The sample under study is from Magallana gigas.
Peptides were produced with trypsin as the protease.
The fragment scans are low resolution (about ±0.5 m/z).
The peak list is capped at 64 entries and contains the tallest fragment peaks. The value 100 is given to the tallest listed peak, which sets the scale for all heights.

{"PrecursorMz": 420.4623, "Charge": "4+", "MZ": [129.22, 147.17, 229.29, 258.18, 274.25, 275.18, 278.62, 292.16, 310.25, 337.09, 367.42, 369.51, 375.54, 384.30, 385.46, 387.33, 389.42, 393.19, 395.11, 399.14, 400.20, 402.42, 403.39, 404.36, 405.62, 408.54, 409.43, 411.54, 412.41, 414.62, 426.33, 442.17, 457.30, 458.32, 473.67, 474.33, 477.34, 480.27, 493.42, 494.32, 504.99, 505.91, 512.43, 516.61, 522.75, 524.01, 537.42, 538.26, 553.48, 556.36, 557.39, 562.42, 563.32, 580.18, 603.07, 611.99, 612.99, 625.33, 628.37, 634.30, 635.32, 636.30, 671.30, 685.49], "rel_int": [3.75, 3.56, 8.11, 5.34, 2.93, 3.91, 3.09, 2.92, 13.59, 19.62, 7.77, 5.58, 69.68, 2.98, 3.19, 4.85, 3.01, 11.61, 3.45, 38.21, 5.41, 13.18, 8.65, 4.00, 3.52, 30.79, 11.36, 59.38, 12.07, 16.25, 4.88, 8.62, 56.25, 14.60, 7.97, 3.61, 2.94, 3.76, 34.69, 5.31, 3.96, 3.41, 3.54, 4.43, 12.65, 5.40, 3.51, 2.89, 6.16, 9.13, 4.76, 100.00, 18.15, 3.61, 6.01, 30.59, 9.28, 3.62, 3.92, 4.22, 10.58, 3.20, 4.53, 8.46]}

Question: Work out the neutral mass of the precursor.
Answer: The m/z less the proton mass (1.00728), all multiplied by 4, is 1677.820 Da.

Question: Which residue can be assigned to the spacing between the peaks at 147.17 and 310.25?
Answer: Subtraction gives 163.08, which matches the residue mass of tyrosine (Y) (163.06).

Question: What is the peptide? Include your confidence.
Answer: LKKPEHC[Carbamidomethyl]DDVFYK (confident)

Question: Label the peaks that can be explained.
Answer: 562.42: b9++; 375.54: b9+++; 457.30: y3; 408.54: b10+++; 611.99: b10++; 337.09: b8+++; 458.32: y3 isotope; 310.25: y2; 522.75: y12+++; 556.36: y4; 685.49: b11++; 229.29: y3++; 671.30: y5; 147.17: y1

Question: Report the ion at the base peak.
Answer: Peak m/z 562.42 -> b9++: the first 9 residues (LKKPEHCDD), charge 2+.